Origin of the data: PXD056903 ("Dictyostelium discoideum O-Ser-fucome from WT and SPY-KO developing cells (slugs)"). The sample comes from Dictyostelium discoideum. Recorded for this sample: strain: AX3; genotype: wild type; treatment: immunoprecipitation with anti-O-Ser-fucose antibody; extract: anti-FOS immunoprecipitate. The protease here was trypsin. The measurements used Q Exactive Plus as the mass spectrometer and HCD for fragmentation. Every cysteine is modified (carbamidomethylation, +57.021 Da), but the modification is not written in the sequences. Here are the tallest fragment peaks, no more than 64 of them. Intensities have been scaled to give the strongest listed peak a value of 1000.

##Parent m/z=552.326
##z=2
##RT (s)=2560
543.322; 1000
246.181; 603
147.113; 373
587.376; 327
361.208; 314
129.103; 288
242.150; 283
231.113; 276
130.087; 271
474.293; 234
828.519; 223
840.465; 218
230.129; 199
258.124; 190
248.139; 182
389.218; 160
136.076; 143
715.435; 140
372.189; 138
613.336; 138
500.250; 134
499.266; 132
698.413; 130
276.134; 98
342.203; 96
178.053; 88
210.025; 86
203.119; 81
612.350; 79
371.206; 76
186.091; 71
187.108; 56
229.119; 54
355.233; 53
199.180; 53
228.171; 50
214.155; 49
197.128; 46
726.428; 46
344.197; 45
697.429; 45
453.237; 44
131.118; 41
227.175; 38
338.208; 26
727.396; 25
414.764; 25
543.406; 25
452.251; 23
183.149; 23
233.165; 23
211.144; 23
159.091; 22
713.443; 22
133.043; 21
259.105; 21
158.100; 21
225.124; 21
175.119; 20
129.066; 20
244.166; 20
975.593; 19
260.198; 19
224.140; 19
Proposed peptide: QFLQLIDVK
P(correct): 99%
Competing matches: none in contention
Modifications: none
Molecular formula: C52H86N12O14
Calculated monoisotopic mass: 1102.6386 Da
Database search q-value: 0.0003
Source protein: Uncharacterized protein (DDB_G0267804, Q55G58)
Position in protein: 936-944
Taxon: Dictyostelium discoideum
Neutral mass: 1102.637 Da
Assigned peaks: 543.322 (precursor-H2O++) | 246.181 (y2) | 147.113 (y1) | 587.376 (y5) | 361.208 (y3) | 129.103 (y1-H2O) | 242.150 (int. LQ) | 130.087 (y1-NH3) | 474.293 (y4) | 828.519 (y7) | 840.465 (b7-H2O) | 258.124 (b2-H2O) | 248.139 (a2) | 389.218 (b3) | 715.435 (y6) | 372.189 (b3-NH3) | 613.336 (b5-NH3) | 500.250 (b4-NH3) | 499.266 (b4-H2O) | 698.413 (y6-NH3) | 276.134 (b2) | 342.203 (int. LID) | 612.350 (b5-H2O) | 371.206 (b3-H2O) | 229.119 (int. ID) | 355.233 (int. LQL) | 199.180 (int. LI-CO) | 228.171 (y2-H2O) | 214.155 (int. LQ-CO) | 697.429 (y6-H2O) | 227.175 (int. LI) | 414.764 (y7++) | 259.105 (b2-NH3) | 975.593 (y8)